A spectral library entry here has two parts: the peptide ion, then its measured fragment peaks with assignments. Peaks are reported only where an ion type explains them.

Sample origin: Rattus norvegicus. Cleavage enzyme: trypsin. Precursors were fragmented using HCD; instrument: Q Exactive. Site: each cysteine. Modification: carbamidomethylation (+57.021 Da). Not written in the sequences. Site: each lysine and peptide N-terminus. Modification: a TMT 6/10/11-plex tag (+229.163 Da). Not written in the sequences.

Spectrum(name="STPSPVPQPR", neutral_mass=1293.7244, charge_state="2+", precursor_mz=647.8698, masses=[175.119, 230.170, 255.145, 272.171, 317.202, 390.256, 418.250, 497.281, 602.333, 770.461, 780.431, 798.455, 877.486], heights=[14, 100, 72, 14, 52, 13, 48, 24, 22, 54, 13, 54, 86], assignment=["y1", "intact tag", "y2-NH3", "y2", "b1", "a2", "b2", "y4", "b4", "a6", "y7", "b6", "y8"])
Estimated probability: 0.99

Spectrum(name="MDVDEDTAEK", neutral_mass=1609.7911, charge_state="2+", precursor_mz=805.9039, masses=[230.170, 361.211, 376.275, 476.236, 505.321, 559.328, 575.305, 576.353, 677.402, 690.334, 921.468, 934.402, 1035.457, 1106.485], heights=[100, 10, 35, 74, 11, 11, 13, 8, 40, 46, 23, 26, 9, 13], assignment=["intact tag", "b1", "y1", "b2", "y2", "y3-NH3", "b3", "y3", "y4", "b4", "y6", "b6", "b7", "b8"])
Estimated probability: 0.99

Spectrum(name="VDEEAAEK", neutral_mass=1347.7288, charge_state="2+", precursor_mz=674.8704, masses=[230.170, 245.077, 301.244, 329.239, 374.119, 376.276, 444.265, 445.157, 505.318, 545.314, 573.308, 576.356, 647.392, 665.867, 702.351, 745.393, 773.388, 776.436, 816.431, 844.425, 887.467, 905.476, 973.466, 1003.478, 1020.504], heights=[100, 2, 19, 20, 2, 38, 44, 2, 16, 8, 15, 15, 19, 5, 27, 5, 21, 11, 4, 18, 4, 21, 19, 1, 26], assignment=["intact tag", "internal DE", "a1", "b1", "internal DEE", "y1", "b2", "internal DEEA", "y2", "a3", "b3", "y3", "y4", "parent-H2O²⁺", "b4", "a5", "b5", "y5", "a6", "b6", "y6-H2O", "y6", "b7", "y7-NH3", "y7"])
Estimated probability: 0.99